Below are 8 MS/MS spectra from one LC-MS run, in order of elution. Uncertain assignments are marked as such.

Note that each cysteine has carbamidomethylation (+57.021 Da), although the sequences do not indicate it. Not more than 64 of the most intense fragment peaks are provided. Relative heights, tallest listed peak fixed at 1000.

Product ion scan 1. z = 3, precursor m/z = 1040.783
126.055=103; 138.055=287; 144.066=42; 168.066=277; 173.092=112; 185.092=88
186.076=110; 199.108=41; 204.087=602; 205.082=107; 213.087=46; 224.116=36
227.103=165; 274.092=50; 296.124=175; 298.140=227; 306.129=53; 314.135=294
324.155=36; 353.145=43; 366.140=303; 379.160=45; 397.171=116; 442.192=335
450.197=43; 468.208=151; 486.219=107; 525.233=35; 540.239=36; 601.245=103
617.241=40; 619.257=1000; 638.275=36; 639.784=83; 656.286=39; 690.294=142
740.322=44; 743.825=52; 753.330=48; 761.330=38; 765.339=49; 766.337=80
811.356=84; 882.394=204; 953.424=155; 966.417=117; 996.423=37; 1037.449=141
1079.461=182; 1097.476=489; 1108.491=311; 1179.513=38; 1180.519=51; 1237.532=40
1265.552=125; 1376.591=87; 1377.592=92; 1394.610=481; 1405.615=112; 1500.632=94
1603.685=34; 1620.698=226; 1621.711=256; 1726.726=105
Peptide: SPEQPPEGSSTPAEPEPSGGGPSAEAAPDTTAD
Match probability: 0.90
Not ruled out: n/a
Backbone bonds with an ion: 14 of 32
Protein's organism: Homo sapiens
Annotation:
126.055=103 = none; 138.055=287 = none; 144.066=42 = none; 168.066=277 = none; 173.092=112 = int. TA; 185.092=88 = b2
186.076=110 = none; 199.108=41 = int. TP; 204.087=602 = none; 205.082=107 = y2; 213.087=46 = int. PD; 224.116=36 = none
227.103=165 = int. PE; 274.092=50 = none; 296.124=175 = b3-H2O; 298.140=227 = int. PAE; 306.129=53 = y3; 314.135=294 = b3
324.155=36 = int. PPE; 353.145=43 = none; 366.140=303 = none; 379.160=45 = none; 397.171=116 = none; 442.192=335 = b4
450.197=43 = none; 468.208=151 = int. PPEGS; 486.219=107 = int. PDTTA; 525.233=35 = int. PEPSGG; 540.239=36 = none; 601.245=103 = y6-H2O
617.241=40 = none; 619.257=1000 = y6; 638.275=36 = none; 639.784=83 = none; 656.286=39 = none; 690.294=142 = y7
740.322=44 = none; 743.825=52 = none; 753.330=48 = none; 761.330=38 = y8; 765.339=49 = b7; 766.337=80 = none
811.356=84 = none; 882.394=204 = none; 953.424=155 = none; 966.417=117 = none; 996.423=37 = b10; 1037.449=141 = none
1079.461=182 = b11-H2O; 1097.476=489 = b11; 1108.491=311 = none; 1179.513=38 = none; 1180.519=51 = none; 1237.532=40 = none
1265.552=125 = b13; 1376.591=87 = b14-H2O; 1377.592=92 = b14-NH3; 1394.610=481 = b14; 1405.615=112 = none; 1500.632=94 = y17
1603.685=34 = b16-NH3; 1620.698=226 = b16; 1621.711=256 = b16 isotope; 1726.726=105 = y19

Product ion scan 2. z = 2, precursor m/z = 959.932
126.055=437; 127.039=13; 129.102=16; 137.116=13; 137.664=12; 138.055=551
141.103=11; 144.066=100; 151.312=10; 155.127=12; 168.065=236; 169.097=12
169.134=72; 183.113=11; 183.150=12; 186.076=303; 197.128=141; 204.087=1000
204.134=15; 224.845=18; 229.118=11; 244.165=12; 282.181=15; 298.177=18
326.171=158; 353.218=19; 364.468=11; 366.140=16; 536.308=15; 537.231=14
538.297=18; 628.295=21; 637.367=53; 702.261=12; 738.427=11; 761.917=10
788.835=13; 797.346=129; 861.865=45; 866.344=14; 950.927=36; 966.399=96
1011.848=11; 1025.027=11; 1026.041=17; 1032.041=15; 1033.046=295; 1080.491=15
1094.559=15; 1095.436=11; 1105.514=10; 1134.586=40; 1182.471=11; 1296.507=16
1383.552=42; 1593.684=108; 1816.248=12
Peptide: PVEPISNSEPSMNSDMGK
Match probability: 0.99
Not ruled out: n/a
Backbone bonds with an ion: 9 of 17
Protein's organism: Homo sapiens
Annotation:
126.055=437 = none; 127.039=13 = none; 129.102=16 = y1-H2O; 137.116=13 = none; 137.664=12 = none; 138.055=551 = none
141.103=11 = none; 144.066=100 = none; 151.312=10 = none; 155.127=12 = none; 168.065=236 = none; 169.097=12 = none
169.134=72 = a2; 183.113=11 = none; 183.150=12 = none; 186.076=303 = none; 197.128=141 = b2; 204.087=1000 = none
204.134=15 = y2; 224.845=18 = none; 229.118=11 = none; 244.165=12 = none; 282.181=15 = none; 298.177=18 = a3
326.171=158 = b3; 353.218=19 = none; 364.468=11 = none; 366.140=16 = none; 536.308=15 = b5; 537.231=14 = y5
538.297=18 = none; 628.295=21 = int. PISNSE; 637.367=53 = none; 702.261=12 = none; 738.427=11 = none; 761.917=10 = none
788.835=13 = y15-NH3++; 797.346=129 = y15++; 861.865=45 = y16++; 866.344=14 = none; 950.927=36 = precursor-H2O++; 966.399=96 = y9
1011.848=11 = none; 1025.027=11 = none; 1026.041=17 = none; 1032.041=15 = none; 1033.046=295 = none; 1080.491=15 = none
1094.559=15 = none; 1095.436=11 = y10; 1105.514=10 = none; 1134.586=40 = none; 1182.471=11 = y11; 1296.507=16 = y12
1383.552=42 = y13; 1593.684=108 = y15; 1816.248=12 = none

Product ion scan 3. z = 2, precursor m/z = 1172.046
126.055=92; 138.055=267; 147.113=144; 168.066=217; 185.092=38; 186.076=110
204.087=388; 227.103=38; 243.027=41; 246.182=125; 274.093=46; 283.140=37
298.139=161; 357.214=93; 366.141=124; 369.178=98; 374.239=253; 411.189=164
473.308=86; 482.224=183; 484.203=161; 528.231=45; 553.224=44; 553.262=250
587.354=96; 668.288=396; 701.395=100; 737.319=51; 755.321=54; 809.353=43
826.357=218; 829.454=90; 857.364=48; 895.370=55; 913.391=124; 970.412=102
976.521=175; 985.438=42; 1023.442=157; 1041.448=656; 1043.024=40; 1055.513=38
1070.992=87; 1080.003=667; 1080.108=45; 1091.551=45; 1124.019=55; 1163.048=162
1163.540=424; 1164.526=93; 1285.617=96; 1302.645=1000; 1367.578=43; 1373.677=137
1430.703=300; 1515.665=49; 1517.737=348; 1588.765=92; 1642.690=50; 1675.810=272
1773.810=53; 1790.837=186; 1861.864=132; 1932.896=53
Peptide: PSPEAADSASGAPNDFQNNVQVK
Match probability: 0.99
Not ruled out: n/a
Backbone bonds with an ion: 19 of 22
Protein's organism: Homo sapiens
Annotation:
126.055=92 = none; 138.055=267 = none; 147.113=144 = y1; 168.066=217 = none; 185.092=38 = b2; 186.076=110 = none
204.087=388 = none; 227.103=38 = int. PE; 243.027=41 = none; 246.182=125 = y2; 274.093=46 = none; 283.140=37 = int. APN
298.139=161 = int. PEA; 357.214=93 = y3-NH3; 366.141=124 = none; 369.178=98 = int. PEAA; 374.239=253 = y3; 411.189=164 = b4
473.308=86 = y4; 482.224=183 = b5; 484.203=161 = int. PEAAD; 528.231=45 = none; 553.224=44 = none; 553.262=250 = b6
587.354=96 = y5; 668.288=396 = b7; 701.395=100 = y6; 737.319=51 = none; 755.321=54 = b8; 809.353=43 = none
826.357=218 = b9; 829.454=90 = y7; 857.364=48 = none; 895.370=55 = b10-H2O; 913.391=124 = b10; 970.412=102 = b11
976.521=175 = y8; 985.438=42 = none; 1023.442=157 = b12-H2O; 1041.448=656 = b12; 1043.024=40 = none; 1055.513=38 = none
1070.992=87 = y21-H2O++; 1080.003=667 = y21++; 1080.108=45 = none; 1091.551=45 = y9; 1124.019=55 = none; 1163.048=162 = precursor-H2O++
1163.540=424 = precursor-NH3++; 1164.526=93 = none; 1285.617=96 = y11-NH3; 1302.645=1000 = y11; 1367.578=43 = b15; 1373.677=137 = y12
1430.703=300 = y13; 1515.665=49 = none; 1517.737=348 = y14; 1588.765=92 = y15; 1642.690=50 = b17; 1675.810=272 = y16
1773.810=53 = y17-NH3; 1790.837=186 = y17; 1861.864=132 = y18; 1932.896=53 = y19

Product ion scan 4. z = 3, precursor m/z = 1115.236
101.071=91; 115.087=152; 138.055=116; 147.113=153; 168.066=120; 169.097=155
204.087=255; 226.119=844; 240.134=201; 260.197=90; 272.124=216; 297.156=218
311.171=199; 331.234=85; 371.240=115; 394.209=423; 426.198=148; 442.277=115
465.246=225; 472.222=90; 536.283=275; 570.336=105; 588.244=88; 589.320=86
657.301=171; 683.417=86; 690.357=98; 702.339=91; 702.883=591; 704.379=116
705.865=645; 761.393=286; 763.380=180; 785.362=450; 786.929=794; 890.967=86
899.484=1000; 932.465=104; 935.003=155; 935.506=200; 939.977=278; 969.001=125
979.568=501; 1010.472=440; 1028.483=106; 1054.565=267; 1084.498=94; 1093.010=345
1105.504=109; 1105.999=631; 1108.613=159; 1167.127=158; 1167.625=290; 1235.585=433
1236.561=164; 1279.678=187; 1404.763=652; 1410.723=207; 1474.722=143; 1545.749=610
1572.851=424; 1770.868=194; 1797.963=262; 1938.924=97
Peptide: PTMAAGQQPQPQPAAAPQPAPAQEPAIQAPVRQ at M+1
Match probability: 0.90
Not ruled out: n/a
Backbone bonds with an ion: 12 of 32
Protein's organism: Homo sapiens
Annotation:
101.071=91 = imm(Q); 115.087=152 = none; 138.055=116 = none; 147.113=153 = none; 168.066=120 = none; 169.097=155 = int. PA
204.087=255 = none; 226.119=844 = int. QP; 240.134=201 = int. PAA; 260.197=90 = none; 272.124=216 = none; 297.156=218 = int. QPA
311.171=199 = int. PAAA; 331.234=85 = none; 371.240=115 = none; 394.209=423 = int. PQPA; 426.198=148 = int. PAQE; 442.277=115 = none
465.246=225 = int. PQPAA; 472.222=90 = b5; 536.283=275 = int. PQPAAA; 570.336=105 = y5; 588.244=88 = none; 589.320=86 = none
657.301=171 = b7; 683.417=86 = none; 690.357=98 = none; 702.339=91 = none; 702.883=591 = y13++; 704.379=116 = none
705.865=645 = none; 761.393=286 = none; 763.380=180 = none; 785.362=450 = b8; 786.929=794 = y15++; 890.967=86 = y17-NH3++
899.484=1000 = y17++; 932.465=104 = none; 935.003=155 = y18++; 935.506=200 = y18++ isotope; 939.977=278 = none; 969.001=125 = none
979.568=501 = y9; 1010.472=440 = b10; 1028.483=106 = none; 1054.565=267 = y21++; 1084.498=94 = none; 1093.010=345 = none
1105.504=109 = none; 1105.999=631 = none; 1108.613=159 = y10; 1167.127=158 = y23++; 1167.625=290 = y23++ isotope; 1235.585=433 = b12
1236.561=164 = none; 1279.678=187 = y25++; 1404.763=652 = y13; 1410.723=207 = none; 1474.722=143 = b15; 1545.749=610 = b16
1572.851=424 = y15; 1770.868=194 = b18; 1797.963=262 = y17; 1938.924=97 = none

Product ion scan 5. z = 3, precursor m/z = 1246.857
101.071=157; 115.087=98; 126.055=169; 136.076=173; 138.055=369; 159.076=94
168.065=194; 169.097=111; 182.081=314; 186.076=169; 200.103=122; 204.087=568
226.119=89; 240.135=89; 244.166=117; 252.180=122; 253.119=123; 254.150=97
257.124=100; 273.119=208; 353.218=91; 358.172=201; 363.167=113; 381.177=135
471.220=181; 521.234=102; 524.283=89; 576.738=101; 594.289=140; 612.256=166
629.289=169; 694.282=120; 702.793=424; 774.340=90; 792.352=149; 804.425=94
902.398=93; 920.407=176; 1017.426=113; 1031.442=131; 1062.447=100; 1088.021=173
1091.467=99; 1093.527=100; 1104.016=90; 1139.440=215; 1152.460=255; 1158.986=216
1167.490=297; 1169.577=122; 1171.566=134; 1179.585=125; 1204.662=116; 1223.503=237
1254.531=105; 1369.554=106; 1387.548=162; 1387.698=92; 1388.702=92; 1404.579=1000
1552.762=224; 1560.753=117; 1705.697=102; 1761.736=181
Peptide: TGNPTGTYQNGYDSTQQYGSNVPNMHNGMNQQAY at M+1
Match probability: 0.55
Not ruled out: TGNPTGTYQNGYDSTQ[Deamidated]QYGSNVPNMHNGMNQQAY 0.15; TGNPTGTYQNGYDSTQQ[Deamidated]YGSNVPNMHNGMNQQAY 0.15
Protein's organism: Homo sapiens
Annotation (top candidate):
101.071=157 = imm(Q); 115.087=98 = none; 126.055=169 = none; 136.076=173 = imm(Y); 138.055=369 = none; 159.076=94 = b2
168.065=194 = none; 169.097=111 = none; 182.081=314 = y1; 186.076=169 = none; 200.103=122 = int. QA; 204.087=568 = none
226.119=89 = none; 240.135=89 = none; 244.166=117 = none; 252.180=122 = none; 253.119=123 = y2; 254.150=97 = none
257.124=100 = int. QQ; 273.119=208 = b3; 353.218=91 = none; 358.172=201 = int. TQQ; 363.167=113 = y3-H2O; 381.177=135 = y3
471.220=181 = b5; 521.234=102 = int. TQQY; 524.283=89 = none; 576.738=101 = none; 594.289=140 = none; 612.256=166 = none
629.289=169 = b7; 694.282=120 = y12-NH3++; 702.793=424 = y12++; 774.340=90 = b8-H2O; 792.352=149 = b8; 804.425=94 = none
902.398=93 = b9-H2O; 920.407=176 = b9; 1017.426=113 = b10-NH3; 1031.442=131 = none; 1062.447=100 = y9; 1088.021=173 = none
1091.467=99 = b11; 1093.527=100 = none; 1104.016=90 = none; 1139.440=215 = none; 1152.460=255 = none; 1158.986=216 = none
1167.490=297 = none; 1169.577=122 = none; 1171.566=134 = none; 1179.585=125 = none; 1204.662=116 = none; 1223.503=237 = none
1254.531=105 = b12; 1369.554=106 = b13; 1387.548=162 = y12-NH3; 1387.698=92 = none; 1388.702=92 = none; 1404.579=1000 = y12
1552.762=224 = none; 1560.753=117 = none; 1705.697=102 = none; 1761.736=181 = y16

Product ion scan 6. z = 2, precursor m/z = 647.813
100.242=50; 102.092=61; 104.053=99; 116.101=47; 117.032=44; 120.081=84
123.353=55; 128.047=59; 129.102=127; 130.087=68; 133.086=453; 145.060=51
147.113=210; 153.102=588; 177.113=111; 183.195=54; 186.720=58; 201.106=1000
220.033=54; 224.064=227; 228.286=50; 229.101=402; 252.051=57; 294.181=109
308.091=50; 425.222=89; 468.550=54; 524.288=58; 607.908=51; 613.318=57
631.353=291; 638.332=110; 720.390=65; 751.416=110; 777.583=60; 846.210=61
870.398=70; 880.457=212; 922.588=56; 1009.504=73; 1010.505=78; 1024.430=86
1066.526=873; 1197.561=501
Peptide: PMGEEINVMFK
Match probability: 0.99
Not ruled out: n/a
Backbone bonds with an ion: 10 of 10
Protein's organism: Homo sapiens
Annotation:
100.242=50 = none; 102.092=61 = none; 104.053=99 = imm(M); 116.101=47 = none; 117.032=44 = none; 120.081=84 = imm(F)
123.353=55 = none; 128.047=59 = none; 129.102=127 = y1-H2O; 130.087=68 = y1-NH3; 133.086=453 = none; 145.060=51 = none
147.113=210 = y1; 153.102=588 = none; 177.113=111 = none; 183.195=54 = none; 186.720=58 = none; 201.106=1000 = a2
220.033=54 = none; 224.064=227 = none; 228.286=50 = none; 229.101=402 = b2; 252.051=57 = none; 294.181=109 = y2
308.091=50 = none; 425.222=89 = y3; 468.550=54 = none; 524.288=58 = y4; 607.908=51 = none; 613.318=57 = none
631.353=291 = none; 638.332=110 = y5; 720.390=65 = none; 751.416=110 = y6; 777.583=60 = none; 846.210=61 = none
870.398=70 = b8; 880.457=212 = y7; 922.588=56 = none; 1009.504=73 = y8; 1010.505=78 = y8 isotope; 1024.430=86 = none
1066.526=873 = y9; 1197.561=501 = y10

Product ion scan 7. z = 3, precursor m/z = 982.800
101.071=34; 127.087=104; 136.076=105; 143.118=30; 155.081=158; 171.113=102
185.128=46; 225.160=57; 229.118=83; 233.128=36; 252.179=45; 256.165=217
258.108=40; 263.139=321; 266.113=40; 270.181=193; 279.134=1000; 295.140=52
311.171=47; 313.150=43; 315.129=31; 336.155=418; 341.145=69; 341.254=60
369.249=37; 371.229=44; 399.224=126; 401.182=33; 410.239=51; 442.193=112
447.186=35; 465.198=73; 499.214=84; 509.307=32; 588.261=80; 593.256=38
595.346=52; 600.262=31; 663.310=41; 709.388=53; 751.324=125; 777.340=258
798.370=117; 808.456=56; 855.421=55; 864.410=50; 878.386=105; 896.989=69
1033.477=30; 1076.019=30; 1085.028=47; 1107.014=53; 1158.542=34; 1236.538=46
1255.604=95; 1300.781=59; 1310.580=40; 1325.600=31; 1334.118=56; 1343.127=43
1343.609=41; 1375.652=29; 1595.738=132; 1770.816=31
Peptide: GLVEPVNVVDNGDGTHTVTYTPSQEGPY at M+1
Match probability: 0.90
Not ruled out: n/a
Backbone bonds with an ion: 12 of 27
Protein's organism: Homo sapiens
Annotation:
101.071=34 = imm(Q); 127.087=104 = int. GP-CO; 136.076=105 = imm(Y); 143.118=30 = a2; 155.081=158 = int. GP; 171.113=102 = b2
185.128=46 = none; 225.160=57 = none; 229.118=83 = int. VE; 233.128=36 = none; 252.179=45 = none; 256.165=217 = none
258.108=40 = int. QE; 263.139=321 = none; 266.113=40 = none; 270.181=193 = b3; 279.134=1000 = y2; 295.140=52 = int. PSQ-H2O
311.171=47 = int. PVN; 313.150=43 = int. PSQ; 315.129=31 = int. QEG; 336.155=418 = y3; 341.145=69 = none; 341.254=60 = none
369.249=37 = none; 371.229=44 = a4; 399.224=126 = b4; 401.182=33 = none; 410.239=51 = int. PVNV; 442.193=112 = int. PSQE
447.186=35 = y4-H2O; 465.198=73 = y4; 499.214=84 = int. PSQEG; 509.307=32 = int. PVNVV; 588.261=80 = none; 593.256=38 = y5
595.346=52 = b6; 600.262=31 = none; 663.310=41 = none; 709.388=53 = b7; 751.324=125 = none; 777.340=258 = y7
798.370=117 = none; 808.456=56 = b8; 855.421=55 = none; 864.410=50 = none; 878.386=105 = y8; 896.989=69 = none
1033.477=30 = none; 1076.019=30 = b21-H2O++; 1085.028=47 = b21++; 1107.014=53 = none; 1158.542=34 = none; 1236.538=46 = none
1255.604=95 = none; 1300.781=59 = none; 1310.580=40 = none; 1325.600=31 = y12-NH3; 1334.118=56 = b26++; 1343.127=43 = none
1343.609=41 = none; 1375.652=29 = none; 1595.738=132 = none; 1770.816=31 = none

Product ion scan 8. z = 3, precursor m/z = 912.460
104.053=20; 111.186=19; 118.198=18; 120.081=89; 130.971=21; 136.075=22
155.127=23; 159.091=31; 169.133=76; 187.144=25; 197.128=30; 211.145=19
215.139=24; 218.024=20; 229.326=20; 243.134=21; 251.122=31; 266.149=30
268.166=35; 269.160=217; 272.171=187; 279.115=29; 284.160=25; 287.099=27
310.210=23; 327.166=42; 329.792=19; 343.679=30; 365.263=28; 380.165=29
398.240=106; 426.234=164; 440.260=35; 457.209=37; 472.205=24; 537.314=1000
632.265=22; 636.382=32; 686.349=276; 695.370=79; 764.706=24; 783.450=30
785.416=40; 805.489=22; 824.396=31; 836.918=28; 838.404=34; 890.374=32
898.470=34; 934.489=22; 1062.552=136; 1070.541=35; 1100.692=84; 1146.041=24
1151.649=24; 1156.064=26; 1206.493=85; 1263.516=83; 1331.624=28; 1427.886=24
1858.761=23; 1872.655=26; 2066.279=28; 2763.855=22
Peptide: SAAPVPTAPAAGAPLMDFGNDFVPPAPR at M+1
Match probability: 0.90
Not ruled out: n/a
Backbone bonds with an ion: 12 of 27
Protein's organism: Homo sapiens
Annotation:
104.053=20 = imm(M); 111.186=19 = none; 118.198=18 = none; 120.081=89 = imm(F); 130.971=21 = none; 136.075=22 = none
155.127=23 = none; 159.091=31 = none; 169.133=76 = int. PV-CO; 187.144=25 = none; 197.128=30 = int. PV; 211.145=19 = int. PL
215.139=24 = none; 218.024=20 = none; 229.326=20 = none; 243.134=21 = none; 251.122=31 = none; 266.149=30 = int. PPA
268.166=35 = int. APV; 269.160=217 = y5++; 272.171=187 = y2; 279.115=29 = none; 284.160=25 = none; 287.099=27 = int. GND
310.210=23 = none; 327.166=42 = b4; 329.792=19 = none; 343.679=30 = none; 365.263=28 = none; 380.165=29 = none
398.240=106 = a5; 426.234=164 = b5; 440.260=35 = y4; 457.209=37 = int. PLMD; 472.205=24 = none; 537.314=1000 = y5
632.265=22 = none; 636.382=32 = y6; 686.349=276 = none; 695.370=79 = b8; 764.706=24 = none; 783.450=30 = y7
785.416=40 = none; 805.489=22 = none; 824.396=31 = none; 836.918=28 = none; 838.404=34 = none; 890.374=32 = none
898.470=34 = y8; 934.489=22 = b11; 1062.552=136 = b13; 1070.541=35 = none; 1100.692=84 = none; 1146.041=24 = none
1151.649=24 = none; 1156.064=26 = none; 1206.493=85 = none; 1263.516=83 = none; 1331.624=28 = y12; 1427.886=24 = none
1858.761=23 = none; 1872.655=26 = none; 2066.279=28 = none; 2763.855=22 = none

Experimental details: The specimen is from Homo sapiens. Acquired with HCD fragmentation.